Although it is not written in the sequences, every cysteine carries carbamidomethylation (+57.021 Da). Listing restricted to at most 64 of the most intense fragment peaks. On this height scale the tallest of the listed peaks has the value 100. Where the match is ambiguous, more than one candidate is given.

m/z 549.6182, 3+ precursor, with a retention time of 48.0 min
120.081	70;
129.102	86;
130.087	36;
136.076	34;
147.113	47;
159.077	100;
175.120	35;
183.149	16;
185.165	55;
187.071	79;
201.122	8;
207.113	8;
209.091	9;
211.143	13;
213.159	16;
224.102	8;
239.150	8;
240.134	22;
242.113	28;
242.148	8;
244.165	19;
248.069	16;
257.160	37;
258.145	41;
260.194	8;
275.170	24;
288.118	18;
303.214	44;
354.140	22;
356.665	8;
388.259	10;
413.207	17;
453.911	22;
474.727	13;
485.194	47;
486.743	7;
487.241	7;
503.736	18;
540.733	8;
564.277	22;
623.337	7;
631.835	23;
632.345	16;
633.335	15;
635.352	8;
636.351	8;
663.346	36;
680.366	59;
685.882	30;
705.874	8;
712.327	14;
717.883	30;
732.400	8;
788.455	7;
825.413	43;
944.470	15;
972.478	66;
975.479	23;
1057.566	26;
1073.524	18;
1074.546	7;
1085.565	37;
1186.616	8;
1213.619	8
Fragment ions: 147.11 -> y1 +K, 275.17 -> y2 +Q, 388.26 -> y3 +I, 631.84 -> y10++, 680.37 -> y11++ +P, 453.91 -> y11+++, 187.07 -> b2 +DA, 288.12 -> b3 +T, 129.10 -> y1-H2O, 130.09 -> y1-NH3, 257.16 -> y2-H2O, 258.15 -> y2-NH3, 623.34 -> y10-NH3++, 159.08 -> a2, 712.33 -> int PAEREE, 120.08 -> imm(F)
Proposed sequence: DATPAEREELFIQK
ID confidence: strong
Modified residues: none; Calculated mass: 1645.8312 Da; Precursor mass error: +1.0 ppm; Share of listed intensity explained: 42%; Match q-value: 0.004; Protein's organism: Dreissena polymorpha

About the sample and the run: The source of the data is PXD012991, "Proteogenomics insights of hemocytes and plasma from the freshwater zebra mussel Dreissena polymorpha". Sample origin: Dreissena polymorpha. Proteins were cut into peptides with trypsin. Instrument = Q Exactive.